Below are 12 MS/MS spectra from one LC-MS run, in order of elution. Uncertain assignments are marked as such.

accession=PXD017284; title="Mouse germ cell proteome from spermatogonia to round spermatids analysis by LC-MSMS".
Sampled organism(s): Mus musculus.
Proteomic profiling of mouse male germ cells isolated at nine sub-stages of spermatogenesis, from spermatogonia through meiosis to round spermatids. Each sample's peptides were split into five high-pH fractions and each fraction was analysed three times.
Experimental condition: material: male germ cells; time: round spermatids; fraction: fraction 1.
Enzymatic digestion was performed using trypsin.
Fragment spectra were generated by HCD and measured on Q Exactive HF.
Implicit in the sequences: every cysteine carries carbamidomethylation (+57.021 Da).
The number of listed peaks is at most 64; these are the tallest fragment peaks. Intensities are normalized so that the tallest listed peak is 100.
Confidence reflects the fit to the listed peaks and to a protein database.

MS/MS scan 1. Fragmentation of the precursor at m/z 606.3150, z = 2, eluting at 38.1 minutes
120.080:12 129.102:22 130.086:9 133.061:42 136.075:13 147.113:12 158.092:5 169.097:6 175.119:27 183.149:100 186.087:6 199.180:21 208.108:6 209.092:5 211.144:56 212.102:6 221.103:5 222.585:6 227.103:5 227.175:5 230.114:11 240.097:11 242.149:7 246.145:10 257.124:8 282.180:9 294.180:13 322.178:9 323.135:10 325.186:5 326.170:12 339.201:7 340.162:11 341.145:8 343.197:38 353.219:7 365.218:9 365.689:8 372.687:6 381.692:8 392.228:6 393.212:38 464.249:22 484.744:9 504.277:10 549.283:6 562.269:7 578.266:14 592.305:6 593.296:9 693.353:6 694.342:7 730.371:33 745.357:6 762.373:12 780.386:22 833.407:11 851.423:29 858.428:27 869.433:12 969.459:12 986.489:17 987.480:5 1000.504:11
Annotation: 133.061 (y(1)); 246.145 (y(2)); 343.197 (y(3)); 339.201 (b(3)); 869.433 (b(9)); 325.186 (y(3)-H2O); 326.170 (y(3)-NH3); 208.108 (b(2)-H2O); 209.092 (b(2)-NH3); 322.178 (b(3)-NH3); 392.228 (b(4)-H2O); 393.212 (b(4)-NH3); 464.249 (b(5)-NH3); 592.305 (b(6)-H2O); 593.296 (b(6)-NH3); 693.353 (b(7)-H2O); 694.342 (b(7)-NH3); 780.386 (b(8)-H2O); 851.423 (b(9)-H2O); 282.180 (internal PIA); 353.219 (internal PIAA)
First choice: QPIAAETSAPIN
Confidence in the match: very likely
Modifications: none; Formula: C52H86N14O19; Calculated monoisotopic mass: 1210.6194 Da; Bonds covered: 4 of 11; Protein's organism: Mus musculus

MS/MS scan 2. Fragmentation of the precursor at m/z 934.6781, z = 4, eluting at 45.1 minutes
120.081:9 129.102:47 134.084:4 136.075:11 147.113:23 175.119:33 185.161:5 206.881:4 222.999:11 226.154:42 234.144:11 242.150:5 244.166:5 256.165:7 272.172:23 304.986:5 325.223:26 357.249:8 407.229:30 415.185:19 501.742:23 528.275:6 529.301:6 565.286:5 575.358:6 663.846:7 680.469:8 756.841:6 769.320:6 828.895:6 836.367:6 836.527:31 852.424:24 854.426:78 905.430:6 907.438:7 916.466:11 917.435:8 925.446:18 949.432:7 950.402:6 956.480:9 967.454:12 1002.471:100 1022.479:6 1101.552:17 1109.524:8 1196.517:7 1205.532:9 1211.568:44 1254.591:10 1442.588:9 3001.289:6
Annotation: 147.113 (y(1)); 234.144 (y(2)); 905.430 (y(8)); 1002.471 (y(9)); 501.742 (y(9)++); 1101.552 (y(10)); 663.846 (y(12)++); 967.454 (b(9)); 129.102 (y(1)-H2O); 836.367 (b(8)-H2O); 949.432 (b(9)-H2O); 1196.517 (b(22)-NH3++); 325.223 (internal PKV); 120.081 (imm F)
First choice: EESHNSGLLPDQSTNHSSPFEDPKVPPTTQEDSK at M+1
Confidence in the match: toss-up

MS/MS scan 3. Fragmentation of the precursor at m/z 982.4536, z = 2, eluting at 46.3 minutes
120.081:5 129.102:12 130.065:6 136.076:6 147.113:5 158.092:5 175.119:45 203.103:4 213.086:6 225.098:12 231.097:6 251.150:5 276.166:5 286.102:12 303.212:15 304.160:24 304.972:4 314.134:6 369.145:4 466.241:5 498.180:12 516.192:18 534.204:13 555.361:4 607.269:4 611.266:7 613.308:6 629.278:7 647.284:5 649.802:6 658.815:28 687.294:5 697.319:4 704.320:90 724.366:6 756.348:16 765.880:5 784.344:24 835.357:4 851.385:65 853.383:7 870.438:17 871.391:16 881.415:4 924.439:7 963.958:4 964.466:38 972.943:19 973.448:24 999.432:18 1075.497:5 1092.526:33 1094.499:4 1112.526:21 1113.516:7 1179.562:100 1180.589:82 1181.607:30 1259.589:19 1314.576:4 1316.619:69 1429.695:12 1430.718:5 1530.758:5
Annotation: 175.119 (y(1)); 304.160 (y(2)); 607.269 (y(5)); 704.320 (y(6)); 851.385 (y(7)); 964.466 (y(8)); 1092.526 (y(9)); 1179.562 (y(10)); 1316.619 (y(11)); 658.815 (y(11)++); 1429.695 (y(12)); 1530.758 (y(13)); 765.880 (y(13)++); 924.439 (y(16)++); 534.204 (b(5)); 647.284 (b(6)); 784.344 (b(7)); 871.391 (b(8)); 999.432 (b(9)); 1112.526 (b(10)); 1259.589 (b(11)); 158.092 (y(1)-NH3); 687.294 (y(6)-NH3); 1075.497 (y(9)-NH3); 649.802 (y(11)-H2O++); 286.102 (b(3)-H2O); 516.192 (b(5)-H2O); 629.278 (b(6)-H2O); 1094.499 (b(10)-H2O); 756.348 (a(7)); 972.943 (prec-H2O++); 973.448 (prec-NH3++); 203.103 (internal TE-CO); 213.086 (internal TE-H2O); 225.098 (internal HS); 231.097 (internal TE); 251.150 (internal LH); 466.241 (internal LHSQ); 120.081 (imm F)
First choice: DSTETLHSQIFPSSEER at M+1
Confidence in the match: near certain
Modifications: none; Formula: C82H127N23O33; Calculated monoisotopic mass: 1961.8967 Da; Bonds covered: 12 of 16

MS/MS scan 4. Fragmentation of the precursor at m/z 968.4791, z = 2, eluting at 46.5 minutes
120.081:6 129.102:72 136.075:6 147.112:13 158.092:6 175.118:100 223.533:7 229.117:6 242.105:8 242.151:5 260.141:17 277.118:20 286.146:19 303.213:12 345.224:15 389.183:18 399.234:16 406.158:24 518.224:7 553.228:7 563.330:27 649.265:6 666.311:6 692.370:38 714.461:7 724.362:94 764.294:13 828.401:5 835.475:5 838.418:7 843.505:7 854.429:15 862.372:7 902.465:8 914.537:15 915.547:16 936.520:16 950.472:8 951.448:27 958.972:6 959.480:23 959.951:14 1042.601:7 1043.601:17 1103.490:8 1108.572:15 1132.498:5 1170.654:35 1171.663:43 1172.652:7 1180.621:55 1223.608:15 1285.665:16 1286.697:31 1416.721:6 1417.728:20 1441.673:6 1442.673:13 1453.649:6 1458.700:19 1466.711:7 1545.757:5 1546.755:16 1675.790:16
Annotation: 175.118 (y(1)); 303.213 (y(2)); 714.461 (y(6)); 843.505 (y(7)); 914.537 (y(8)); 1042.601 (y(9)); 1170.654 (y(11)); 1285.665 (y(12)); 1416.721 (y(13)); 1545.757 (y(14)); 260.141 (b(2)); 389.183 (b(3)); 518.224 (b(4)); 649.265 (b(5)); 764.294 (b(6)); 158.092 (y(1)-NH3); 958.972 (prec-NH3++); 915.547 (y(8) 13C); 959.480 (prec-NH3++ 13C); 1043.601 (y(9) 13C); 1171.663 (y(11) 13C); 1417.728 (y(13) 13C); 1546.755 (y(14) 13C)
First choice: MKEEMDGAQAELNALKR at M+2
Confidence in the match: near certain
Modifications: none; Formula: C79H136N24O28S2; Calculated monoisotopic mass: 1932.9397 Da; Bonds covered: 11 of 16; Protein's organism: Mus musculus

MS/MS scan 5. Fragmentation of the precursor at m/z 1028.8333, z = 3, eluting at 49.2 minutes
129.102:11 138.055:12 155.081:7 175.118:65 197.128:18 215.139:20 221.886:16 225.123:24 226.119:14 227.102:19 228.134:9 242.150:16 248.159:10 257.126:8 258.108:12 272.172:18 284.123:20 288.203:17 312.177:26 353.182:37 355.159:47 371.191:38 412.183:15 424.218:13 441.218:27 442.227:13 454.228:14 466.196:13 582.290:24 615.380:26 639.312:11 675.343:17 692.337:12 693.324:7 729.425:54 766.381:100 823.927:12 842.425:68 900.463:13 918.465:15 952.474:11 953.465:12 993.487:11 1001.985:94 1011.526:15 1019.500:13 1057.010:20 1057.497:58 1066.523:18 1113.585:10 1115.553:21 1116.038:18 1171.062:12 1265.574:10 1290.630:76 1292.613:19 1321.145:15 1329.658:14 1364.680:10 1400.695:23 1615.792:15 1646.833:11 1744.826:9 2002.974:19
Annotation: 248.159 (y(2)); 675.343 (y(6)); 900.463 (y(8)); 1113.585 (y(10)); 1329.658 (y(12)); 1400.695 (y(13)); 1646.833 (y(15)); 823.927 (y(15)++); 953.465 (y(18)++); 2002.974 (y(19)); 1001.985 (y(19)++); 1115.553 (y(21)++); 1292.613 (y(24)++); 1321.145 (y(25)++); 371.191 (b(3)); 442.227 (b(4)); 952.474 (b(9)); 129.102 (y(1)-H2O); 692.337 (y(13)-NH3++); 1744.826 (y(16)-NH3); 993.487 (y(19)-NH3++); 1057.010 (y(20)-H2O++); 1057.497 (y(20)-NH3++); 1171.062 (y(22)-NH3++); 225.123 (b(2)-H2O); 353.182 (b(3)-H2O); 424.218 (b(4)-H2O); 215.139 (a(2)); 226.119 (internal AGP); 257.126 (internal QAG); 284.123 (internal GPE); 355.159 (internal PEQ); 412.183 (internal GPEQ); 454.228 (internal PEQV); 582.290 (internal PEQVQ)
First choice: ELQAGPEQVQPSGDFVASEGRPQPAMQTK at M+2
Confidence in the match: near certain
Modifications: none; Formula: C131H208N38O46S; Calculated monoisotopic mass: 3081.4826 Da; Bonds covered: 14 of 28; Protein's organism: Mus musculus

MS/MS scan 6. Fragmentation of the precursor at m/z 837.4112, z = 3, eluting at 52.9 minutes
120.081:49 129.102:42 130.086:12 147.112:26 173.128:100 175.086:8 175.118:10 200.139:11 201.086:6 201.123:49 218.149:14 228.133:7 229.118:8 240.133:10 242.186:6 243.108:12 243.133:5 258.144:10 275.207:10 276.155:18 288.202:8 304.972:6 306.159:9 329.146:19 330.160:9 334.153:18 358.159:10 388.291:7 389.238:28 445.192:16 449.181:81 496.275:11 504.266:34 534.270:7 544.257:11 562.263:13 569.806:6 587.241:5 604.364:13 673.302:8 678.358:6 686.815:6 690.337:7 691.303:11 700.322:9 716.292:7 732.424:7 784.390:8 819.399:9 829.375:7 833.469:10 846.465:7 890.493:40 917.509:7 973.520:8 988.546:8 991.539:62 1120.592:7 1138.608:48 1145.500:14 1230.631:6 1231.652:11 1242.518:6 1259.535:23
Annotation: 147.112 (y(1)); 275.207 (y(2)); 388.291 (y(3)); 604.364 (y(5)); 732.424 (y(6)); 833.469 (y(7)); 890.493 (y(8)); 991.539 (y(9)); 496.275 (y(9)++); 1138.608 (y(10)); 569.806 (y(10)++); 201.123 (b(2)); 445.192 (b(4)); 544.257 (b(5)); 673.302 (b(6)); 1145.500 (b(10)); 1259.535 (b(11)); 686.815 (b(12)++); 129.102 (y(1)-H2O); 130.086 (y(1)-NH3); 973.520 (y(9)-H2O); 1120.592 (y(10)-H2O); 1242.518 (b(11)-NH3); 173.128 (a(2)); 200.139 (internal NL-CO); 228.133 (internal NL); 229.118 (internal VE); 240.133 (internal EK-H2O); 242.186 (internal LK); 243.133 (internal LE); 258.144 (internal EK); 358.159 (internal LED); 120.081 (imm F)
First choice: SLEDVEKN[+0.9840]NDNLFTGTQSELKK
Confidence in the match: toss-up
Also possible: SLEDVEKNN[+0.9840]DNLFTGTQSELKK, long shot
Protein's organism: Mus musculus

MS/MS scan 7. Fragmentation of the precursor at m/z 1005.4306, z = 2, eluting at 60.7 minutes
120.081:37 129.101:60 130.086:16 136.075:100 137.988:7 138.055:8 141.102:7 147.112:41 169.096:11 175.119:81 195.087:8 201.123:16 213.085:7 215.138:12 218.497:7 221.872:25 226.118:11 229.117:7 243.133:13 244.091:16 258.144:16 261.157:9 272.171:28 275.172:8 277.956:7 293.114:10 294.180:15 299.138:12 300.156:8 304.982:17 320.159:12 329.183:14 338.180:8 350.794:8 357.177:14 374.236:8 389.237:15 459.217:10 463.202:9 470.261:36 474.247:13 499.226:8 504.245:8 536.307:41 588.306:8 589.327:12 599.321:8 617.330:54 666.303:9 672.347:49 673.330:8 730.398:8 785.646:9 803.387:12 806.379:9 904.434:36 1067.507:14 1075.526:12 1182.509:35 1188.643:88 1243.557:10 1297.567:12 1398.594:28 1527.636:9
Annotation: 175.119 (y(1)); 474.247 (y(4)); 672.347 (y(6)); 803.387 (y(7)); 904.434 (y(8)); 1067.507 (y(9)); 1182.509 (y(10)); 1398.594 (y(12)); 1527.636 (y(13)); 320.159 (b(3)); 129.101 (a(2)); 136.075 (imm Y)
First choice: VGYYETDN[+0.9840]YTMPTPAMR
Confidence in the match: near certain
Modifications: deamidation on N8; Formula: C88H128N20O30S2; Calculated monoisotopic mass: 2008.8547 Da; Bonds covered: 10 of 16; Protein's organism: Mus musculus

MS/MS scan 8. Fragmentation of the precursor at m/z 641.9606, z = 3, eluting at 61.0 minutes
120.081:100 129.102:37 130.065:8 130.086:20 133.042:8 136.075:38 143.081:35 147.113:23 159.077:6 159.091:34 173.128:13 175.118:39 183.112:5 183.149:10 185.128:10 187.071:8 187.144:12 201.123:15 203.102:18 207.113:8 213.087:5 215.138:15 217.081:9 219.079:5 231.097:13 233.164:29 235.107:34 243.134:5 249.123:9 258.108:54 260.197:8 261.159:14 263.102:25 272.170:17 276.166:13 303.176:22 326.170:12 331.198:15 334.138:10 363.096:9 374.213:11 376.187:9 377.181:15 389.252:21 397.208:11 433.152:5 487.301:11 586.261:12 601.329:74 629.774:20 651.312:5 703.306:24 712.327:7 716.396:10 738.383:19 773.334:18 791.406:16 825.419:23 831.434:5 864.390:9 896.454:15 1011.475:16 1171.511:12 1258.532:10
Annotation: 175.118 (y(1)); 389.252 (y(3)); 601.329 (y(5)); 738.383 (y(6)); 825.419 (y(7)); 896.454 (y(8)); 1011.475 (y(9)); 1171.511 (y(10)); 586.261 (y(10)++); 1258.532 (y(11)); 629.774 (y(11)++); 703.306 (y(12)++); 143.081 (b(2)); 258.108 (b(3)); 159.077 (internal AS); 187.071 (internal AD); 187.144 (internal TL-CO); 207.113 (internal FS-CO); 213.087 (internal PD); 215.138 (internal TL); 217.081 (internal DT); 233.164 (internal FL-CO); 235.107 (internal FS); 261.159 (internal FL); 263.102 (internal DF); 334.138 (internal ADF); 363.096 (internal SCD); 376.187 (internal DFL); 120.081 (imm F); 133.042 (imm C(cam))
First choice: AADFLFSCDASHPDTLR at M+1
Confidence in the match: near certain
Modifications: only the fixed ones; Formula: C83H123N23O28S; Calculated monoisotopic mass: 1921.8629 Da; Bonds covered: 12 of 16; Protein's organism: Mus musculus

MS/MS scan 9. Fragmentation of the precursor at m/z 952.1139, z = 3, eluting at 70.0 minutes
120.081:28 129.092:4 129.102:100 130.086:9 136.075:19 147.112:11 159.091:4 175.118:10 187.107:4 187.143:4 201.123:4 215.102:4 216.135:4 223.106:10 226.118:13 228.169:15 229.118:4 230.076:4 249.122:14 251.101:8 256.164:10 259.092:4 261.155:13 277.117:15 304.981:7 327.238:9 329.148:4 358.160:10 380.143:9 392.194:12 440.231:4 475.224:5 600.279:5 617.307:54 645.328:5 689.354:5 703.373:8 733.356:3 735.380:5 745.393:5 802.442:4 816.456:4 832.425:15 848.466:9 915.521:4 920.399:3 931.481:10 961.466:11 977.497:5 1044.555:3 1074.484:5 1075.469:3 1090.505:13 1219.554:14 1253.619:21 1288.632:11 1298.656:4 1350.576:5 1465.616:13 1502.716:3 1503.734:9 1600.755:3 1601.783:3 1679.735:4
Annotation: 147.112 (y(1)); 261.155 (y(2)); 392.194 (y(3)); 617.307 (y(5)); 745.393 (y(6)); 832.425 (y(7)); 961.466 (y(8)); 1090.505 (y(9)); 1219.554 (y(10)); 1350.576 (y(11)); 1465.616 (y(12)); 1679.735 (y(14)); 1075.469 (y(18)++); 228.169 (b(2)); 327.238 (b(3)); 703.373 (b(6)); 816.456 (b(7)); 931.481 (b(8)); 1044.555 (b(9)); 1288.632 (b(11)); 1502.716 (b(13)); 129.102 (y(1)-H2O); 130.086 (y(1)-NH3); 600.279 (y(5)-NH3); 187.107 (internal VD-CO); 201.123 (internal LD-CO); 215.102 (internal VD); 226.118 (internal PQ); 229.118 (internal LD); 230.076 (internal DN); 259.092 (internal EE); 358.160 (internal DLE); 120.081 (imm F)
First choice: VKVDNFLDLEDVDMEEESKPQMNK at M+2
Confidence in the match: near certain
Modifications: none; Formula: C121H194N30O45S2; Calculated monoisotopic mass: 2851.3256 Da; Bonds covered: 19 of 23; Protein's organism: Mus musculus

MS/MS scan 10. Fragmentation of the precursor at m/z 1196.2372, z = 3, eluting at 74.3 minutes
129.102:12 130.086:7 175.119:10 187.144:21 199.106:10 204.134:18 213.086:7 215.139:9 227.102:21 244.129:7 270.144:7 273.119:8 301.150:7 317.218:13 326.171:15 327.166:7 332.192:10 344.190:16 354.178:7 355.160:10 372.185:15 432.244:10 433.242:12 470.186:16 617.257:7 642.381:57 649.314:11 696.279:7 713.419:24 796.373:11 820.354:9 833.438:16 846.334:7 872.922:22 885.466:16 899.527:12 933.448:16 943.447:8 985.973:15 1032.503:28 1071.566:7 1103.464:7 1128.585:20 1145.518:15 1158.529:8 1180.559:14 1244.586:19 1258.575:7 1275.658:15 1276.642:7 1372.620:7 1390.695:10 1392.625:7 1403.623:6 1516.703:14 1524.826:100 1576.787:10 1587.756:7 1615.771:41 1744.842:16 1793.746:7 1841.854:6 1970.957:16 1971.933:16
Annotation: 204.134 (y(2)); 317.218 (y(3)); 432.244 (y(4)); 642.381 (y(6)); 713.419 (y(7)); 899.527 (y(9)); 1071.566 (y(11)); 1128.585 (y(12)); 1275.658 (y(13)); 1390.695 (y(14)); 1744.842 (y(17)); 872.922 (y(17)++); 985.973 (y(19)++); 244.129 (b(3)); 301.150 (b(4)); 372.185 (b(5)); 1403.623 (b(16)); 1516.703 (b(17)); 1615.771 (b(18)); 1841.854 (b(20)); 129.102 (y(1)-H2O); 130.086 (y(1)-NH3); 354.178 (b(5)-H2O); 344.190 (a(5)); 326.171 (internal VPE); 355.160 (internal PEQ); 470.186 (internal PEQD); 617.257 (internal PEQDF); 696.279 (internal PEPEQD)
First choice: SGVGAPDPGAAHAEGELVPEPEQDFGGDSVAPLDLGK at M+1
Confidence in the match: very likely
Modifications: none; Formula: C155H237N41O57; Calculated monoisotopic mass: 3584.6907 Da; Bonds covered: 17 of 36

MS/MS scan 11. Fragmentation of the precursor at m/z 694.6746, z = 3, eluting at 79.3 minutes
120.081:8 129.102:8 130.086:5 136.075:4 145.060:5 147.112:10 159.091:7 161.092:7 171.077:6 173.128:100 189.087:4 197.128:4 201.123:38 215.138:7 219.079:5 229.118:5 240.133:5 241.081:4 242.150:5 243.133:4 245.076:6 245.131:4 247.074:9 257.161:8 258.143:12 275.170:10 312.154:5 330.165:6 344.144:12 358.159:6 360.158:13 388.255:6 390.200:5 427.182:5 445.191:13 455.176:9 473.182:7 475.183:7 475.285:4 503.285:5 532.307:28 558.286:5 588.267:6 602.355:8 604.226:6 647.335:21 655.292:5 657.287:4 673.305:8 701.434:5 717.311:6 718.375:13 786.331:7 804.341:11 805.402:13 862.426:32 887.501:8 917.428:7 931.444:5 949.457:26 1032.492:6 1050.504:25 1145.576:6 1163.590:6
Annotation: 147.112 (y(1)); 275.170 (y(2)); 388.255 (y(3)); 475.285 (y(4)); 532.307 (y(5)); 647.335 (y(6)); 718.375 (y(7)); 805.402 (y(8)); 862.426 (y(9)); 949.457 (y(10)); 1050.504 (y(11)); 1163.590 (y(12)); 201.123 (b(2)); 330.165 (b(3)); 445.191 (b(4)); 673.305 (b(6)); 804.341 (b(7)); 917.428 (b(8)); 129.102 (y(1)-H2O); 130.086 (y(1)-NH3); 257.161 (y(2)-H2O); 258.143 (y(2)-NH3); 931.444 (y(10)-H2O); 1032.492 (y(11)-H2O); 1145.576 (y(12)-H2O); 312.154 (b(3)-H2O); 427.182 (b(4)-H2O); 655.292 (b(6)-H2O); 786.331 (b(7)-H2O); 173.128 (a(2)); 145.060 (internal SG); 161.092 (internal TS-CO); 171.077 (internal TS-H2O); 189.087 (internal TS); 197.128 (internal LT-H2O); 215.138 (internal LT); 219.079 (internal DM-CO); 229.118 (internal DI); 242.150 (internal LQ); 243.133 (internal LE); 245.076 (internal ED); 245.131 (internal ML); 247.074 (internal DM); 344.144 (internal DID); 358.159 (internal LED); 360.158 (internal IDM); 475.183 (internal DIDM)
First choice: SLEDIDMLLTSGSADGSLQK at M+2
Confidence in the match: near certain
Modifications: none; Formula: C86H146N22O35S; Calculated monoisotopic mass: 2079.0042 Da; Bonds covered: 17 of 19; Protein's organism: Mus musculus

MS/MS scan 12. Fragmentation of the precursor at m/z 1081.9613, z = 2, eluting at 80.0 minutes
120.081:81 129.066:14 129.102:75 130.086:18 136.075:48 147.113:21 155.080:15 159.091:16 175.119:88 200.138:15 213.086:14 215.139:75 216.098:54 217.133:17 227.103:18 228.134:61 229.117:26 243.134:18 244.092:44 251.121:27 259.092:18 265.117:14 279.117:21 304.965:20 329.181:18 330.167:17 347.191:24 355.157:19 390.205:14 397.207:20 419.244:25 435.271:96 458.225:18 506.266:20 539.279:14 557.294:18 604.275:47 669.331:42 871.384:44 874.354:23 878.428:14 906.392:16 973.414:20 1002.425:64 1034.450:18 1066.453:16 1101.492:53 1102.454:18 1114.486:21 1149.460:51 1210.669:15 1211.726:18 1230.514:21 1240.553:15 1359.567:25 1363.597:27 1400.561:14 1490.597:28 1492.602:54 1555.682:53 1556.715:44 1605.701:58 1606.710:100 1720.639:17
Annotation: 147.113 (y(1)); 506.266 (y(4)); 669.331 (y(5)); 871.384 (y(7)); 1002.425 (y(8)); 1101.492 (y(9)); 1230.514 (y(10)); 1359.567 (y(11)); 1490.597 (y(12)); 228.134 (b(2)); 329.181 (b(3)); 129.102 (y(1)-H2O); 130.086 (y(1)-NH3); 200.138 (a(2)); 136.075 (imm Y)
First choice: LNTNTEMEEVMSDYN[+0.9840]MLK
Confidence in the match: very likely
Modifications: deamidation on N15; Formula: C89H143N21O35S3; Calculated monoisotopic mass: 2161.9218 Da; Bonds covered: 11 of 17; Protein's organism: Mus musculus